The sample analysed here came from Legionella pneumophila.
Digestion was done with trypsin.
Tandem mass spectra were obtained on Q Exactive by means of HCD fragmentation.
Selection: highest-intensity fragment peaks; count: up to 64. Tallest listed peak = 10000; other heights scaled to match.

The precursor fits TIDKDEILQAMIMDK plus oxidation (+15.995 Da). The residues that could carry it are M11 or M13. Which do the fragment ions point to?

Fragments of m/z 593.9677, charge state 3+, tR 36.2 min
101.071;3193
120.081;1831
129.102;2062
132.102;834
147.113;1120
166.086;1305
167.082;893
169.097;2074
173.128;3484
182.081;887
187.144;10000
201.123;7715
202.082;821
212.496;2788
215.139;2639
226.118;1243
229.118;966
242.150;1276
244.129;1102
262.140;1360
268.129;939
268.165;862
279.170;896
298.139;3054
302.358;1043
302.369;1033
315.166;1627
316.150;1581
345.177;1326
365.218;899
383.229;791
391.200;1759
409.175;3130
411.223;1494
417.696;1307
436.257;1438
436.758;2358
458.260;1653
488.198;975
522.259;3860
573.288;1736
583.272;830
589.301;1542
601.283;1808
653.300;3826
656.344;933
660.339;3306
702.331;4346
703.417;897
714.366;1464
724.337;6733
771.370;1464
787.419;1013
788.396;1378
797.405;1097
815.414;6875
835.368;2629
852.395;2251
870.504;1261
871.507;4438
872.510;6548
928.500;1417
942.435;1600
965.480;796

Result: site M13, TIDKDEILQAMIM(ox)DK. Placement on M13 fits y3 at 409.175 and y4 at 522.259; placement on M11 does not.

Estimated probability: 99%
Fragment matches: 101.071 -> Imm-Q; 129.102 -> y1-H2O; 147.113 -> y1; 187.144 -> a2; 201.123 -> internal-ID-CO; 215.139 -> b2; 229.118 -> internal-ID; 242.150 -> internal-LQ; 244.129 -> y2-H2O; 262.140 -> y2; 345.177 -> y3-CH4SO; 409.175 -> y3; 417.696 -> y7-H2O^2; 458.260 -> b4; 488.198 -> internal-DKDE; 522.259 -> y4; 573.288 -> b5; 589.301 -> y5-CH4SO; 653.300 -> y5; 660.339 -> y6-CH4SO; 702.331 -> b6; 724.337 -> y6; 787.419 -> a7; 788.396 -> y7-CH4SO; 797.405 -> b7-H2O; 815.414 -> b7; 835.368 -> y7-NH3; 852.395 -> y7; 928.500 -> b8; 965.480 -> y8